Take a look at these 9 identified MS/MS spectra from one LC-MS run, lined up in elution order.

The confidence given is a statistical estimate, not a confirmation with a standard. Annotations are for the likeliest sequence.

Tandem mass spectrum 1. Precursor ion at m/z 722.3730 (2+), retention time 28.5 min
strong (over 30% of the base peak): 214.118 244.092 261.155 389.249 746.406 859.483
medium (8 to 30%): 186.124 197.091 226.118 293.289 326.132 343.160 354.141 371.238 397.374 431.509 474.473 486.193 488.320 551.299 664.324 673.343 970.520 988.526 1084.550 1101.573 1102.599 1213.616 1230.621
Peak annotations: y_2+ +NK = 261.155, y_3+ +K = 389.249, y_4+ +V = 488.320, y_6+ +EE = 746.406, y_7+ +L = 859.483, y_9+ +NQ = 1101.573, y_9++ = 551.299, y_10+ +E = 1230.621, b_2+ +VN = 214.118, b_3+ +E = 343.160, y_3-H2O+ = 371.238, y_8-NH3+ = 970.520, y_9-NH3+ = 1084.550, y_10-NH3+ = 1213.616, y_11-NH3++ = 664.324, b_2-NH3+ = 197.091, b_3-NH3+ = 326.132, a_2+ = 186.124, internal NE = 244.092, internal NENQ = 486.193
Rank 1: VNENQLEEVKNK (0.99)

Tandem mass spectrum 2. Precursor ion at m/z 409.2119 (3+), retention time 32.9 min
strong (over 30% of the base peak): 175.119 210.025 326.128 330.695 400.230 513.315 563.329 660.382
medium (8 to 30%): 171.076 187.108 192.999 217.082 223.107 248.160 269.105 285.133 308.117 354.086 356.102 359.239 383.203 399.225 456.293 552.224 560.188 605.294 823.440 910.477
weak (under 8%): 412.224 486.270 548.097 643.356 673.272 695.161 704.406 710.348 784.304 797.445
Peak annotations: y_1+ +R = 175.119, y_4+ +PYK = 563.329, y_5+ +P = 660.382, y_5++ = 330.695, y_6+ +Y = 823.440, y_6++ = 412.224, y_7+ +S = 910.477, b_2+ +TD = 217.082, y_5-NH3+ = 643.356, internal PPYK = 486.270
Rank 1: TDVSYPPYKR (0.99)

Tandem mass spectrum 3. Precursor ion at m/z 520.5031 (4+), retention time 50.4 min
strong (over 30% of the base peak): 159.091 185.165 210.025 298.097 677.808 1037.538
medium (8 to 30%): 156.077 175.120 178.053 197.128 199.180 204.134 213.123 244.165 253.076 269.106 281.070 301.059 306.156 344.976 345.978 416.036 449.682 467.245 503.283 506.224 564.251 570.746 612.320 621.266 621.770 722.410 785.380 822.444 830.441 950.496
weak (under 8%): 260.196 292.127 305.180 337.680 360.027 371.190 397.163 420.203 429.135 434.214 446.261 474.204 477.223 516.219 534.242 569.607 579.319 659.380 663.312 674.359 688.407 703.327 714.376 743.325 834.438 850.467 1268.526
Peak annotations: y_2+ +GK = 204.134, y_3+ +T = 305.180, y_5+ +PT = 503.283, y_6+ +R = 659.380, y_7+ +Y = 822.444, y_8+ +Q = 950.496, y_9+ +S = 1037.538, y_10++ +W = 612.320, y_13++ +MTN = 785.380, y_14+++ +H = 569.607, y_8-NH3++ = 467.245, a_2+ = 185.165, internal VC[Carbamidomethyl]H = 397.163, internal C[Carbamidomethyl]HM = 429.135, internal NWSQ = 516.219, W immonium = 159.091
Rank 1: LVC[Carbamidomethyl]HMTNWSQYRPTTGK (0.99)

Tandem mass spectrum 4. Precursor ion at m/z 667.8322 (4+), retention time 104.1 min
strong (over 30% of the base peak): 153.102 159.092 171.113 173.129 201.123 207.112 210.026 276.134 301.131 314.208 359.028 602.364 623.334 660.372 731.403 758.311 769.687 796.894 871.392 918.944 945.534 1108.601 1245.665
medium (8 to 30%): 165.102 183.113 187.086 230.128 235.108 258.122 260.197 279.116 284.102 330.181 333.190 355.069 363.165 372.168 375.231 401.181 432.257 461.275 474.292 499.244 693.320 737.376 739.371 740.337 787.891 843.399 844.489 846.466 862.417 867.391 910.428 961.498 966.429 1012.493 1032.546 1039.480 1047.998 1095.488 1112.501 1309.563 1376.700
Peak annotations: y_3+ +KER = 432.257, y_5+ +GL = 602.364, y_6+ +E = 731.403, y_7+ +I = 844.489, y_8+ +T = 945.534, y_9+ +Y = 1108.601, y_10+ +H = 1245.665, y_10++ = 623.334, y_11+ +M = 1376.700, y_12++ +T = 739.371, y_15++ +NMN = 918.944, b_2+ +LS = 201.123, y_13-NH3++ = 787.891, y_15-NH3++ = 910.428, b_2-H2O+ = 183.113, b_3-H2O+ = 330.181, a_2+ = 173.129, internal SFQ = 363.165, internal AWN = 372.168, W immonium = 159.092
Rank 1: LSFQVAWNMNTMHYTIEGLKER (0.99)

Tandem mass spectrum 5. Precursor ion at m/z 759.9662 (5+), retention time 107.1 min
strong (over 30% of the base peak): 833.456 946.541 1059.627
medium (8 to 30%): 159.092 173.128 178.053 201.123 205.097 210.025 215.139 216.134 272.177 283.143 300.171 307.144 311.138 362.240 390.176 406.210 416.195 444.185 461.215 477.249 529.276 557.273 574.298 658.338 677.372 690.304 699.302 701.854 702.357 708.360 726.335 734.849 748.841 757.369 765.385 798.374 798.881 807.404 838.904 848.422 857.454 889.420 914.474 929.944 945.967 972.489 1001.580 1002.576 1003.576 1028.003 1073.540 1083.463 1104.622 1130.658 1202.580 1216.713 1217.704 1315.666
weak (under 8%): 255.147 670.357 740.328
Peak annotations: y_3+ +SKK = 362.240, y_7+ = 857.454, y_8+ +D = 972.489, y_9+ +T = 1073.540, y_10+ +E = 1202.580, y_11+ +L = 1315.666, y_11++ = 658.338, y_13++ +DV = 765.385, y_14++ +M[Oxidation] = 838.904, y_15++ +T = 889.420, y_16++ +L = 945.967, b_2+ +LS = 201.123, b_13++ = 699.302, b_14++ +V = 748.841, b_15++ +V = 798.374, y_5-NH3++ = 272.177, b_13-H2O++ = 690.304, b_14-NH3++ = 740.328, a_2+ = 173.128, b_15++ M+1 = 798.881
Rank 1: LSNVNQMEHGETGVVFYLTM[Oxidation]DVLETDC[Carbamidomethyl]HVVSKK (0.90)
Probable second peptide in the scan: FGANAILGVSLAVC[Carbamidomethyl]K, charge 2, m/z 760.42; its peaks: b_2+ = 205.097, y_2+ = 307.144, b_4+ = 390.176, y_3+ = 406.210, b_5+ = 461.215, y_4+ = 477.249, b_6+ = 574.298, y_8+ = 833.456, y_9+ = 946.541, y_10+ = 1059.627, y_11+ = 1130.658

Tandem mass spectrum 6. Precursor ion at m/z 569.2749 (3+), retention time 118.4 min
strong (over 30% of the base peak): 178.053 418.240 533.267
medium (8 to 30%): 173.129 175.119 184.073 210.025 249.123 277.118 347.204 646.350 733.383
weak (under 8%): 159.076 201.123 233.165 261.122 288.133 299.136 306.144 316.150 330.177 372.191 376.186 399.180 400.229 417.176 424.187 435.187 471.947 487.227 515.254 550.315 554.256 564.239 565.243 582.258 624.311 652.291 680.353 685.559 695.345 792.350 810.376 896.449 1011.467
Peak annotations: y_1+ +R = 175.119, y_3+ +TA = 347.204, y_4+ +A = 418.240, y_5+ +D = 533.267, y_6+ +L = 646.350, y_7+ +S = 733.383, y_8+ +Y = 896.449, y_9+ +D = 1011.467, b_2+ +SA = 159.076, b_3+ +F = 306.144, b_4+ +E = 435.187, b_5+ +F = 582.258, b_6+ +L = 695.345, y_3-NH3+ = 330.177, y_4-H2O+ = 400.229, y_5-H2O+ = 515.254, b_3-H2O+ = 288.133, b_4-H2O+ = 417.176, b_5-H2O+ = 564.239, b_7-H2O+ = 792.350, a_5+ = 554.256, internal SL-CO = 173.129, internal SL = 201.123, internal FE-CO = 249.123, internal FE = 277.118, internal SLD = 316.150, internal FLD = 376.186, internal FEF = 424.187
Rank 1: SAFEFLDYSLDATAR (0.99)

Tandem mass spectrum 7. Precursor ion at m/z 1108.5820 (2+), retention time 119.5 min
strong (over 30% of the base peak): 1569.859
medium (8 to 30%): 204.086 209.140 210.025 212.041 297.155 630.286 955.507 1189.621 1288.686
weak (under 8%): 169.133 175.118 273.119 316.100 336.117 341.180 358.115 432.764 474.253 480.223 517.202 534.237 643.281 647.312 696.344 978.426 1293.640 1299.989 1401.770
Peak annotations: y_1+ +R = 175.118, y_8+ = 955.507, y_10+ +SF = 1189.621, y_11+ +V = 1288.686, y_12+ +I = 1401.770, y_14+ +PA = 1569.859, b_3+ +SGQ = 273.119, b_5+ +FN = 534.237, b_6+ +L = 647.312, b_5-NH3+ = 517.202, b_6-NH3+ = 630.286
Rank 1: SGQFNLPAIVSFGTWHVVTR (0.90)

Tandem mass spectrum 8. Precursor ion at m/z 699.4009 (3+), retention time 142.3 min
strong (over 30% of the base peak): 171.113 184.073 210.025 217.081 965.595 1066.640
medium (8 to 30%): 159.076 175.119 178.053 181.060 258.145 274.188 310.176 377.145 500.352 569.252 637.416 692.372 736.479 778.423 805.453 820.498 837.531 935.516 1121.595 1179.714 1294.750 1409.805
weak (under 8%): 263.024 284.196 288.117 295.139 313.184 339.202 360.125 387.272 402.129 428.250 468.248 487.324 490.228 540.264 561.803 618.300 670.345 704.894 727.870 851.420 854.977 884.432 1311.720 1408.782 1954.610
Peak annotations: y_1+ +R = 175.119, y_2+ +V = 274.188, y_3+ +I = 387.272, y_4+ +L = 500.352, y_5+ +H = 637.416, y_6+ +V = 736.479, y_7+ +T = 837.531, y_8+ +Q = 965.595, y_9+ +T = 1066.640, y_10+ +L = 1179.714, y_11+ +D = 1294.750, y_12+ +N = 1408.782, y_12++ = 704.894, y_13++ +F = 778.423, b_2+ +VA = 171.113, b_3+ +L = 284.196, b_5+ +SG = 428.250, y_7-NH3+ = 820.498, y_15-NH3++ = 854.977, internal LSG = 258.145, internal FND = 377.145, internal LFND = 490.228
Rank 1: VALSGLFNDLTQTVHLIVR (0.99)

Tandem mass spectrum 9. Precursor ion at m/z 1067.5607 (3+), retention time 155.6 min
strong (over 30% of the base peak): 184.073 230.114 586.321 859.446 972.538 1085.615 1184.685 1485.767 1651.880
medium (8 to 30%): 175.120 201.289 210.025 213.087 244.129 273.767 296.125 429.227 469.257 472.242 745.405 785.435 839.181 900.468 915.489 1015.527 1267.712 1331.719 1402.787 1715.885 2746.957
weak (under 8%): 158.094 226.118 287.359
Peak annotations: y_1+ +R = 175.120, y_3+ +FF = 469.257, y_5+ +YI = 745.405, y_6+ +N = 859.446, y_7+ +I = 972.538, y_8+ +L = 1085.615, y_9+ +V = 1184.685, y_10+ +M[Oxidation] = 1331.719, y_14+ = 1715.885, b_2+ +TQ = 230.114, b_5+ +DKI = 586.321, b_8+ +TDI = 915.489, y_1-NH3+ = 158.094, y_14-CH4SO+ = 1651.880, b_2-NH3+ = 213.087, internal DK = 244.129, internal KDLD = 472.242
Rank 1: TQDKITDIVKDLDPDTAM[Oxidation]VLINYIFFR (0.90)

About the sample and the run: Species sampled: Salmo salar. Atlantic salmon were fed a fishmeal control diet or diets with soybean meal and/or Candida utilis yeast to study distal intestine responses and plasma proteome changes. Plasma from four fish per diet (fishmeal, soybean meal, soybean meal plus 200 g/kg C. utilis, fishmeal plus 200 g/kg C. utilis) was sampled after 30 days of feeding and analysed by label-free proteomics. Recorded for this sample: material: blood plasma. The protease used was trypsin. Instrument = Q Exactive.